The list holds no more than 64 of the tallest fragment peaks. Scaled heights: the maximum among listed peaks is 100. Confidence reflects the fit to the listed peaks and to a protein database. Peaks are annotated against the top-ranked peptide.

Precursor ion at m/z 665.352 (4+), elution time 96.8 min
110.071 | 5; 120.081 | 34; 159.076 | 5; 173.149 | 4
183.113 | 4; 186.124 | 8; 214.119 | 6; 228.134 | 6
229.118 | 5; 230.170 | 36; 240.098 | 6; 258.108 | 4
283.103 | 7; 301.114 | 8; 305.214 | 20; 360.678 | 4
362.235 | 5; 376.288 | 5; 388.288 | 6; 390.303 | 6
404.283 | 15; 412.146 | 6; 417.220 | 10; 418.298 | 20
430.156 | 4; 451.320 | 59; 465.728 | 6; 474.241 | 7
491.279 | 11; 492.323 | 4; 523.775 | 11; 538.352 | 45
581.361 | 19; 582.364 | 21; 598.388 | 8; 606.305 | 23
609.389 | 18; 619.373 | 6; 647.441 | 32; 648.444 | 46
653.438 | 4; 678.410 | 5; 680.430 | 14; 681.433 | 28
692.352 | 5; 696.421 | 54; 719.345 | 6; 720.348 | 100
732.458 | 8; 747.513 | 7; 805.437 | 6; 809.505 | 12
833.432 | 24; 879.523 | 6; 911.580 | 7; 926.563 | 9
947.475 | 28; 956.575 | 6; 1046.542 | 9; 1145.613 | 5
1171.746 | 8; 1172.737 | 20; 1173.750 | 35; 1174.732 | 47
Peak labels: y1 +K(tmtpro) (451.320) | y2 +S (538.352) | y3 +A (609.389) | y4 +S (696.421) | y5 +I (809.505) | y6 +F (956.575) | b1 +(tmtpro)-G (362.235) | b2 +E (491.279) | b3 +D (606.305) | b4 +N (720.348) | b5 +I (833.432) | b6 +N (947.475) | b7 +V (1046.542) | b8 +V (1145.613) | y4-H2O (678.410) | a4 (692.352) | a5 (805.437) | internal SA (159.076) | internal NV-CO (186.124) | internal NV (214.119) | internal NI (228.134) | internal VE (229.118) | internal EQ-H2O (240.098) | internal EQ (258.108) | internal EGN-H2O (283.103) | internal EGN (301.114) | internal EGNE (430.156) | Imm-F (120.081) | tag ion (305.214)
Proposed sequence: (tmtpro)-GEDNINVVEGNEQFISASK(tmtpro) - 99%
PTMs: a TMTpro tag on the N-terminus and a TMTpro tag on K19
Elemental formula: C102[13C]14H186N26[15N]4O40
Monoisotopic mass: 2657.3794 Da
Protein's organism: Bos taurus
Cleavage: one end was not made by the enzyme
Order taken from the database: E9-Q13

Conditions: Species sampled: Homo sapiens. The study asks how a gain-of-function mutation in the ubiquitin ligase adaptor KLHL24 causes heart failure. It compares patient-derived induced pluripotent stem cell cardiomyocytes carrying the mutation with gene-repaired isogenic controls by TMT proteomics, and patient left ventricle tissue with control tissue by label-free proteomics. Peptides were produced with trypsin as the protease. The measurements used Orbitrap Exploris 480 as the mass spectrometer and HCD for fragmentation.